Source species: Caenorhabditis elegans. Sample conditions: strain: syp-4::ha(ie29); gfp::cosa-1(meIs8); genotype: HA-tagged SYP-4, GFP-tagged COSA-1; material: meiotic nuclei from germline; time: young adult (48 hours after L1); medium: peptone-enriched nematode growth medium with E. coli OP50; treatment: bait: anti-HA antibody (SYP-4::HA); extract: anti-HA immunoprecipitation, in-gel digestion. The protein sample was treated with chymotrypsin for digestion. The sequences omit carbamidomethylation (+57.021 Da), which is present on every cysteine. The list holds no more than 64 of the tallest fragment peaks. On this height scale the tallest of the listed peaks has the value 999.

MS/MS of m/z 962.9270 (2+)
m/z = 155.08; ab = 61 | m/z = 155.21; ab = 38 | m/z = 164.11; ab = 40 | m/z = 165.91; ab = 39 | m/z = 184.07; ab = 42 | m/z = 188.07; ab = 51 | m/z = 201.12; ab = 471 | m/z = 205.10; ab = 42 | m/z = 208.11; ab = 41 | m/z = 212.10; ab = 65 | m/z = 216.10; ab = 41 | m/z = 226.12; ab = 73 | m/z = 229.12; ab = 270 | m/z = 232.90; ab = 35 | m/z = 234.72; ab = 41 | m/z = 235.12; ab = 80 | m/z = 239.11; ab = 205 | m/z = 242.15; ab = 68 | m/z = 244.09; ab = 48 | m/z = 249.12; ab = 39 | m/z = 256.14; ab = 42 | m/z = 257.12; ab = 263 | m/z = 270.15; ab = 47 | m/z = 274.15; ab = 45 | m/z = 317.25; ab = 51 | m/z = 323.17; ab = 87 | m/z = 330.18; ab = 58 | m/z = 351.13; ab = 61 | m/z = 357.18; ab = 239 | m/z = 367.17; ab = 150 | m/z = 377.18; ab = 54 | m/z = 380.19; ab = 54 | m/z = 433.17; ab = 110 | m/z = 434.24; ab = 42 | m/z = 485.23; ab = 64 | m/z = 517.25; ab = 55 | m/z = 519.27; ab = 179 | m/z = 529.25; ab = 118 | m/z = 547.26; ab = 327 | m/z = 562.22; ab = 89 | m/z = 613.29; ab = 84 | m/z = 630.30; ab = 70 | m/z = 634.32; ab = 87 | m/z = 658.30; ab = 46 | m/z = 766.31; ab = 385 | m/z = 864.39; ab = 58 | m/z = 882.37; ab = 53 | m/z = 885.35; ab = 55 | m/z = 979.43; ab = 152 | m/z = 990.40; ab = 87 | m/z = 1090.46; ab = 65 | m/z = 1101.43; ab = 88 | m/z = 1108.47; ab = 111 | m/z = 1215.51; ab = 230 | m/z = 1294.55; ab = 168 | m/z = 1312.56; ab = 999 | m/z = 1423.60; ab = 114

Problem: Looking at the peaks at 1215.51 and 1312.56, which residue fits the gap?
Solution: The two peaks differ by 97.05; this matches proline (P), residue mass 97.05.

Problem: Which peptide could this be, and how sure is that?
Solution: DIQQQPPQSHPGYDEW
Certainty: near certain, 99%

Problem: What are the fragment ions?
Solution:
155.08	PG internal
201.12	a2
205.10	y1
216.10	QS internal
226.12	QP internal
229.12	b2
235.12	HP internal
242.15	IQ internal
257.12	QQ internal
323.17	QPP internal
357.18	b3
433.17	PGYD internal
485.23	b4
547.26	PPQSH internal
562.22	PGYDE internal
613.29	b5
766.31	y6
885.35	y7-H2O
990.40	y8
1101.43	y9-NH3
1215.51	y10
1294.55	y11-H2O
1312.56	y11
1423.60	y12-NH3